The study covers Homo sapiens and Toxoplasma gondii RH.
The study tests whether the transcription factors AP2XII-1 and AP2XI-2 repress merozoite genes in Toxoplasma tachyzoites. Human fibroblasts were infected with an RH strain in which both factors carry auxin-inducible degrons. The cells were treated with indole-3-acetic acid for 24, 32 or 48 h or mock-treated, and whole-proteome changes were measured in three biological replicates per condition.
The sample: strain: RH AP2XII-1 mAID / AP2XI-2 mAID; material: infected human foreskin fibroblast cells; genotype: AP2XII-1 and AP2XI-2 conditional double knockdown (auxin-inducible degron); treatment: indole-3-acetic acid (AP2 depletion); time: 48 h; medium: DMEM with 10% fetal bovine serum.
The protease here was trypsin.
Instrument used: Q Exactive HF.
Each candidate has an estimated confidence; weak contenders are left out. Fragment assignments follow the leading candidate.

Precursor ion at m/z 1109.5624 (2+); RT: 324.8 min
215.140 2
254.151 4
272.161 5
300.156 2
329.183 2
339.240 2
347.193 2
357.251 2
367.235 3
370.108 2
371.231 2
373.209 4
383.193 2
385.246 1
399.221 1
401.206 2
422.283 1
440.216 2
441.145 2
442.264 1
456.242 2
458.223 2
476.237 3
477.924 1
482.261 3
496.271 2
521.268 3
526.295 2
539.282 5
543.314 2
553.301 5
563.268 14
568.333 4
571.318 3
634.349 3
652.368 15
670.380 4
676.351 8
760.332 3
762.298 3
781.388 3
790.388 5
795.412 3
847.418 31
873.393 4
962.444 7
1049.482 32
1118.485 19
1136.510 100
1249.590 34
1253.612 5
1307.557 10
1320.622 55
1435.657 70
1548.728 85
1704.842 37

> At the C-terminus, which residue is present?
Lysine, K.

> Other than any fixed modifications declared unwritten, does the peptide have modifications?
None to report.

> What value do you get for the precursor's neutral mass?
The value is 2217.110 Da, the product of (m/z − 1.00728) and 2.

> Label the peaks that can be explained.
347.193 [y3], 476.237 [y4], 563.268 [y5], 676.351 [y6], 790.388 [y7], 847.418 [y8], 962.444 [y9], 1049.482 [y10], 1136.510 [y11], 1249.590 [y12], 1320.622 [y13], 1435.657 [y14], 1548.728 [y15], 1704.842 [y17], 272.161 [b3], 385.246 [b4], 571.318 [b6], 670.380 [b7], 329.183 [y3-H2O], 458.223 [y4-H2O], 1118.485 [y11-H2O], 254.151 [b3-H2O], 367.235 [b4-H2O], 496.271 [b5-H2O], 553.301 [b6-H2O], 652.368 [b7-H2O], 357.251 [a4], 543.314 [a6], 215.140 [LT internal], 300.156 [LEG internal], 401.206 [TLEG internal]

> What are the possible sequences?
GLTLEGVIDAISSDGNLSEEAK
Match confidence: 0.99

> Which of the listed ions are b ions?
b3, b4, b6 and b7.

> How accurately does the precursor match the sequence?
From the calculated m/z, 1109.5579, an error of +4.1 ppm follows.

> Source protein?
protein-disulfide reductase (TGVEG_225060, B9Q7P0, Toxoplasma gondii), residues 311 to 332 (not unique: other genes encoding it, 1).

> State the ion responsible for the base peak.
m/z: 1136.510 | Ion: y11 | Description: the last 11 residues (SSDGNLSEEAK), charge 1+